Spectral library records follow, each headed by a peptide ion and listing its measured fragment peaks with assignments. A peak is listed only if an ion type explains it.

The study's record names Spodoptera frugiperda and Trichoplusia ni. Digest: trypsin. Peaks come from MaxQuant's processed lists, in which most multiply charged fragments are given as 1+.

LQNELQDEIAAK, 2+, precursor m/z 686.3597
129.102	6	y1-H2O
130.086	6	y1-NH3
147.113	20	y1
218.151	8	y2
225.123	20	b2-NH3
242.150	37	b2
244.093	18	int NE
289.187	17	y3
356.194	9	b3
357.177	6	int NEL
468.207	6	b4-NH3
485.235	7	b4
531.316	8	y5
620.809	9	y11-H2O^2+
646.341	15	y6
757.369	6	y7-NH3
774.395	26	y7
887.480	23	y8
1016.523	8	y9
1130.571	100	y10
1241.604	6	y11-NH3
Conf.: 99%

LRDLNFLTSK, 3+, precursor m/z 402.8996
120.081	35	F immonium
129.103	20	y1-H2O
130.086	15	y1-NH3
147.113	31	y1
159.092	60	y3-H2O^2+
201.124	100	int DL-CO
215.139	4	int LT
216.135	3	y2-H2O
229.118	12	int DL
234.145	25	y2
253.167	12	b2-NH3
270.195	5	b2
335.192	48	y3
368.190	3	b3-NH3
371.699	2	b6-NH3^2+
385.220	27	b3
448.278	14	y4
498.303	16	b4
584.350	8	a5
595.341	9	y5
612.347	60	b5
731.422	22	a6
759.415	12	b6
Conf.: 99%